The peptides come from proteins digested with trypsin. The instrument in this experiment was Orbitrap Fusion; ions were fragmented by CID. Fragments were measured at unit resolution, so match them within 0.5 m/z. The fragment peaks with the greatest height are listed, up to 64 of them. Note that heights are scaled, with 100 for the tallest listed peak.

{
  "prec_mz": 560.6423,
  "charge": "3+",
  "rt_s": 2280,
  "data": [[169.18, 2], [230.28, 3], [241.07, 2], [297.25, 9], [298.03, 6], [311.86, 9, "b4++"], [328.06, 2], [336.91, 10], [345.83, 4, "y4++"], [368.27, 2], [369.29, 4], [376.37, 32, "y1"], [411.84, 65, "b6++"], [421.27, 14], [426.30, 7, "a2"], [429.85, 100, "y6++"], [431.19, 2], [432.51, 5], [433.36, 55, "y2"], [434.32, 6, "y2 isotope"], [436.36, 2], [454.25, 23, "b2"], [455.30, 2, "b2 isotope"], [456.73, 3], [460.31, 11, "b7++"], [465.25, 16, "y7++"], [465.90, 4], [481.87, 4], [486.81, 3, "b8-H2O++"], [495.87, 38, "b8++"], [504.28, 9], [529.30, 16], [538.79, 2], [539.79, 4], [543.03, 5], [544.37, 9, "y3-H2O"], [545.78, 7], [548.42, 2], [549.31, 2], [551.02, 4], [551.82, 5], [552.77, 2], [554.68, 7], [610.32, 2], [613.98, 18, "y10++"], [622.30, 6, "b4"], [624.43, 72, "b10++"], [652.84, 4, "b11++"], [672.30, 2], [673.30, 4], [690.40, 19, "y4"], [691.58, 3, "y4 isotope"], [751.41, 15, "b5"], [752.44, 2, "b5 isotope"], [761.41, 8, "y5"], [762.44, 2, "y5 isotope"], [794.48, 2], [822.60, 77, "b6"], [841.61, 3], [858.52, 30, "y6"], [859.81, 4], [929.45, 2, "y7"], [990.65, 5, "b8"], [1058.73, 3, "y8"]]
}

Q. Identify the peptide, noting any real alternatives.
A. (tmt)-SHPAEAPAQEGK(tmt) (99%)

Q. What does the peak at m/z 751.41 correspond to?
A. At m/z 751.41 the ion is b5, which denotes the first 5 residues (SHPAE), charge 1+.

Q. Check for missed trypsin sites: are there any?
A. No site was missed.

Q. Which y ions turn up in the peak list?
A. y1, y2, y4, y5, y6, y7, y8 and y10.

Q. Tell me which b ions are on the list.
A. b2, b4, b5, b6, b7, b8, b10 and b11.